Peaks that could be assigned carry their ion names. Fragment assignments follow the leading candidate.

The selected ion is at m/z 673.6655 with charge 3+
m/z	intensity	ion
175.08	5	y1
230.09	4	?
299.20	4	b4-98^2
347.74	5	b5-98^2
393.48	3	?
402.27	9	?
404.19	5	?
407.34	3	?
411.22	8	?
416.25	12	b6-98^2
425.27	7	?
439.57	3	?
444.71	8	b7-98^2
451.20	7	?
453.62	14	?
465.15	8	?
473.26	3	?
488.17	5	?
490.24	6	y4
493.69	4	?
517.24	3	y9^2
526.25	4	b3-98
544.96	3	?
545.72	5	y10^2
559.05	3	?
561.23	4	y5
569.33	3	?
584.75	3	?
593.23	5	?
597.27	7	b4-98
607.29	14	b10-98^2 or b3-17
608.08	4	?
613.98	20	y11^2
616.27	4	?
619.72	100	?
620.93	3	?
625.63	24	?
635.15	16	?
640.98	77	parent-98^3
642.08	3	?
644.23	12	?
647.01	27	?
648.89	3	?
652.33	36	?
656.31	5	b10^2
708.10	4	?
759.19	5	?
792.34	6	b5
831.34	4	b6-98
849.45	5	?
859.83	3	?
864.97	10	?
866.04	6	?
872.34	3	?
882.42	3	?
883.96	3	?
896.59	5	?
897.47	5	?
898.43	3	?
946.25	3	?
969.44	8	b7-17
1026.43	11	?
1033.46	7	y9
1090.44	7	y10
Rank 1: (+229.16)-RAS(+79.97)APHGPLDM(+15.99)APFAR (0.99)
Modified residues: a TMT 6/10/11-plex tag on the N-terminus, phosphorylation on S3 and oxidation on M11
Elemental formula: C82[13C]4H137N25[15N]O26PS
Theoretical neutral mass: 2017.9760 Da
Precursor mass error: -0.7 ppm
Source protein: Sesquipedalian-1 (PHETA1, Q8N4B1)
Species: Homo sapiens
Neutral mass: 2017.975 Da
Residues whose order the peaks leave open: R1-P5, P8-D10, P13-A15

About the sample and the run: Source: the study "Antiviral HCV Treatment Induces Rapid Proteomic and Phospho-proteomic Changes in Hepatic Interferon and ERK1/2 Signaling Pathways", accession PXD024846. organism=Homo sapiens. Sample conditions: material: liver biopsy; clinical group: chronic hepatitis C virus infection; treatment: before and after direct-acting antiviral therapy mixed in TMT plex. Acquisition was done on Orbitrap Fusion. MS2 resolution: low (0.5 m/z tolerance).